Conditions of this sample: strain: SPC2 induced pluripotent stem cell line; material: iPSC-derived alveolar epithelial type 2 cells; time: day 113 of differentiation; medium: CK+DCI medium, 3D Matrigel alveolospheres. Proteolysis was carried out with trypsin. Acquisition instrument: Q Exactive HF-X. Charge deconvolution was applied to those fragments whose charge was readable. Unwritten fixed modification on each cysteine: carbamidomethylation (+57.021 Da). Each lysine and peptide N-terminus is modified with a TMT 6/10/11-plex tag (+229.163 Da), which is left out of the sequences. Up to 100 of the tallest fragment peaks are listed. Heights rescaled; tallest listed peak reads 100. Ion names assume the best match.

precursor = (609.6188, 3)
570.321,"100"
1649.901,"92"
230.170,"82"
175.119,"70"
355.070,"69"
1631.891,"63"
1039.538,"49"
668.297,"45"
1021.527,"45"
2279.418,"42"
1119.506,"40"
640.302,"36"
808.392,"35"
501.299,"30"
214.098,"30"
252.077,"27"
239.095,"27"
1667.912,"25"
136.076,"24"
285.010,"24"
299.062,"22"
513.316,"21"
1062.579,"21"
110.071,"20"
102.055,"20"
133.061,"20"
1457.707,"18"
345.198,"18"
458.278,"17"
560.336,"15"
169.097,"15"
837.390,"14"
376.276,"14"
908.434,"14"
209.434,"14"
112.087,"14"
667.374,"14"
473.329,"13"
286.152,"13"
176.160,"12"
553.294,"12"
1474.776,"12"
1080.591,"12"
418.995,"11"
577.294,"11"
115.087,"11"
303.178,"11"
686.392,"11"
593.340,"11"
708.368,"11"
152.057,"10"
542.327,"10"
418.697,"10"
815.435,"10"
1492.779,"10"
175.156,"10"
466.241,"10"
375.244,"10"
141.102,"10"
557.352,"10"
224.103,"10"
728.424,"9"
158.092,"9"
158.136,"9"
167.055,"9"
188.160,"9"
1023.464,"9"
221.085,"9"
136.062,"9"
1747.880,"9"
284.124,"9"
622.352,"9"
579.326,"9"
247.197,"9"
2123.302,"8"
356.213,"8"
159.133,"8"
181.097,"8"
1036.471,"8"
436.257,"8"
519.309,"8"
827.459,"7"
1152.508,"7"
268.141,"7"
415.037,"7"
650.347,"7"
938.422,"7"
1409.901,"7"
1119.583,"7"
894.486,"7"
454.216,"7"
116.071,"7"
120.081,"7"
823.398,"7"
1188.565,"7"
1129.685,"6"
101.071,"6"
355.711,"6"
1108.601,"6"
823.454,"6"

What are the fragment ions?
y1 175.119, y2 303.178, y4 513.316, b1 345.198, b2 501.299, b3 668.297, b5++ 418.697, b6++ 454.216, b7 1036.471, y1-NH3 158.092, y2-NH3 286.152, y5-NH3 593.340, b3-H3PO4 570.321, b4-H3PO4 667.374, b8-H3PO4 1119.506, a3 640.302, int PPLQ 436.257, Q immonium 101.071, E immonium 102.055, R-NH3 immonium 112.087, cleaved tag 230.170

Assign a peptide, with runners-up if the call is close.
  DRS(+79.97)PAAET(+79.97)PPLQR (prob. 99%)

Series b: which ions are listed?
b1, b2, b3, b5, b6 and b7.

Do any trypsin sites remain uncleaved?
Yes, 1: after R2.

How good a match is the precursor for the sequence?
Error in ppm: +1.0 (calculated m/z 609.6182).

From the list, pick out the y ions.
y1, y2 and y4.